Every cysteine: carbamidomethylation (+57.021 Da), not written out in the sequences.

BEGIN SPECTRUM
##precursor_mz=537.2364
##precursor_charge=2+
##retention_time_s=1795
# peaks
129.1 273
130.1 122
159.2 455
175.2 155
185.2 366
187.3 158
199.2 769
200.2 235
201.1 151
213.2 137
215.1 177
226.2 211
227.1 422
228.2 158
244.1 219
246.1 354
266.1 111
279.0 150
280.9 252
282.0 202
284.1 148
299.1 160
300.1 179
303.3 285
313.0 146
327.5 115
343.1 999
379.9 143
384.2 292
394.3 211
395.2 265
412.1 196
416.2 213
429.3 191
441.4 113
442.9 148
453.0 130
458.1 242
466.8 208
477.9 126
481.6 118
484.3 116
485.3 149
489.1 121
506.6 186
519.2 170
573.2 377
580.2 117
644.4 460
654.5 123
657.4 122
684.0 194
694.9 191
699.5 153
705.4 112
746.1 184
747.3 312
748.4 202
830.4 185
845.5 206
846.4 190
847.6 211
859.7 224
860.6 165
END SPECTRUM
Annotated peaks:
  159.2 imm. W
  175.2 y1
  244.1 b2
  246.1 y2
  343.1 y3
  412.1 b3-H2O
  458.1 y4
  573.2 y5
  644.4 y6
  830.4 y7
Peptide call: ENWADDPAR
Estimated probability: 0.99
Competing matches: -
Theoretical neutral mass: 1072.4574 Da | Precursor mass error: +0.8 ppm | Explained intensity: 26% | Backbone bonds with an ion: 7 of 8 | Source protein: GTPase Era (era, A0A1P8QUH7) | Residues whose order the peaks leave open: E1-N2

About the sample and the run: organism=Methylorubrum extorquens PA1. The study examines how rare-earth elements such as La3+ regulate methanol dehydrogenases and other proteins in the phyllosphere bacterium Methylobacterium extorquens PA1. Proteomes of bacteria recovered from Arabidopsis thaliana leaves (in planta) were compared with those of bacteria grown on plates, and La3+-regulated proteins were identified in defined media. Proteins were proteolysed with trypsin. The instrument in this experiment was Orbitrap Fusion; ions were fragmented by HCD. MS2 resolution: low (0.5 m/z tolerance).